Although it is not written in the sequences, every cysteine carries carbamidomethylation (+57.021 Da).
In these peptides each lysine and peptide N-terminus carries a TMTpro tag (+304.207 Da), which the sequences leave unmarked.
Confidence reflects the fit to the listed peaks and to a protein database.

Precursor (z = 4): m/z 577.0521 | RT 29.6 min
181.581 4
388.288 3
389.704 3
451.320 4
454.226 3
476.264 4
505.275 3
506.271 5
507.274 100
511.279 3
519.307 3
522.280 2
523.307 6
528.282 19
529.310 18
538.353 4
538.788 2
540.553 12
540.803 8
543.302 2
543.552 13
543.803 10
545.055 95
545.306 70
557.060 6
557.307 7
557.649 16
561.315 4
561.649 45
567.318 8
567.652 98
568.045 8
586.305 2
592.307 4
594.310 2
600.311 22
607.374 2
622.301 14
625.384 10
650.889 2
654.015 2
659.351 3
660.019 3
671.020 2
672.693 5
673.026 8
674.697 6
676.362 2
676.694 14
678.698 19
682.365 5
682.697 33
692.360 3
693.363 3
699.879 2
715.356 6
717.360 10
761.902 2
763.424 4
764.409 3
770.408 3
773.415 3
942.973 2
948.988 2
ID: SDDRESKSS[Phospho]SSK, probability 0.50; alternatively SDDRESKS[Phospho]SSSK, probability 0.25; alternatively SDDRES[Phospho]KSSSSK, probability 0.20
From protein: Early transcribed membrane protein 4 (PF3D7_0423700, Q8IFM9)
Protein's organism: Plasmodium falciparum
Precursor neutral mass: 2304.179 Da
What each peak is, taking the likeliest candidate: 451.32 = y(1); 538.35 = y(2); 625.38 = y(3); 699.88 = y(7)^2; 600.31 = y(10)^3; 507.27 = b(2); 622.30 = b(3); 389.70 = b(4)^2; 454.23 = b(5)^2; 476.26 = b(7)^3; 505.28 = b(8)^3; 607.37 = y(3)-H2O; 650.89 = y(7)-H3PO4^2; 594.31 = a(3)

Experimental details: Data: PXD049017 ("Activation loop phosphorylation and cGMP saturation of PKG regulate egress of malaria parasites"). The origin of the sample is Plasmodium falciparum 3D7. Saponin-lysed schizonts, urea extraction, LysC/trypsin digestion, TMTpro 18-plex labelling, SMOAC (TiO2 and Fe-NTA) phosphopeptide enrichment, high-pH reversed-phase fractionation; nanoLC on 50 cm EASY-Spray column, Orbitrap DDA with HCD MS2 and SPS MS3. Sample conditions: strain: 3D7; material: schizonts; treatment: compound 2 for 2 h then washout for 15 min; extract: phosphopeptides (SMOAC TiO2 and Fe-NTA), high pH reversed-phase fraction; tmt mix: PKG-GFP control, pkg T695A and pkg T695E lines (rapamycin treated), 3 biological x 2 technical replicates; fraction: 4. Digest: trypsin. Fragmentation by CID; spectra measured on Orbitrap Eclipse.